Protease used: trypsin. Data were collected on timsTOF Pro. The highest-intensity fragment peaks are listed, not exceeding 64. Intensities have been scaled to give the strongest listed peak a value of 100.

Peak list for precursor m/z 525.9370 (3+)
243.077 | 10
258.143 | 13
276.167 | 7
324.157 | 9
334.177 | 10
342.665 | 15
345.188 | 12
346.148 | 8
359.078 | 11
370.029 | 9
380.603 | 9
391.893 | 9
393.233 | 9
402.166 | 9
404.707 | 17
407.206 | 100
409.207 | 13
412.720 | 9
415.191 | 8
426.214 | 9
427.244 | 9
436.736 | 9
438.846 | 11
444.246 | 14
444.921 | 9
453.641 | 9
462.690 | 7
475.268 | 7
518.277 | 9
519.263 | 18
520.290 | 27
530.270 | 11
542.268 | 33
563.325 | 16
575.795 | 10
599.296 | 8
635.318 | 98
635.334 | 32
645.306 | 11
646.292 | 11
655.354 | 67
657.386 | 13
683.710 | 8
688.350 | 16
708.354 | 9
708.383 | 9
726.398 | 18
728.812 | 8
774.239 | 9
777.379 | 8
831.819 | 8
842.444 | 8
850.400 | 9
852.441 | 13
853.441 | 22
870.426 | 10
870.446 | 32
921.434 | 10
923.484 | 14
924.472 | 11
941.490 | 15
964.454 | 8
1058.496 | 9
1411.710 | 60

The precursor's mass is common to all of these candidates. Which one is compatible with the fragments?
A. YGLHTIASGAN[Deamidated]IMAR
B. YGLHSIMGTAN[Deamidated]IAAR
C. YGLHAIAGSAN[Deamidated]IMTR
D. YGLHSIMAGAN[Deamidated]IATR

C

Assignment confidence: 99%
Fragment assignments: y(2) 276.167, b(3) 334.177, y(3) 407.206, y(4) 520.290, b(5) 542.268, y(5) 635.318, b(6) 655.354, y(6)-H2O 688.350, b(7)-H2O 708.383, b(7) 726.398, y(8) 850.400, b(9)-H2O 852.441, b(9) 870.446, y(9) 921.434, b(10)-H2O 923.484, b(10) 941.490